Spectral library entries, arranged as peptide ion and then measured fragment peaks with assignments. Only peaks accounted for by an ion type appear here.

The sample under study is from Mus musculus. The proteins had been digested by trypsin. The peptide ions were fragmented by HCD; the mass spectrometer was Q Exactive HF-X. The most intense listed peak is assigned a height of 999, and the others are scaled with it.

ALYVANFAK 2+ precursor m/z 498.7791
BEGIN PEAKS
> 72.081 149 imm. V
> 84.081 118 imm. K-NH3
> 86.097 999 imm. L/I
> 87.056 111 imm. N
> 120.081 399 imm. F
> 136.076 352 imm. Y
> 201.123 211 y2-NH3
> 218.151 63 y2
> 550.300 71 y5
> 649.370 54 y6
> 812.434 57 y7
END PEAKS
Certainty: 98%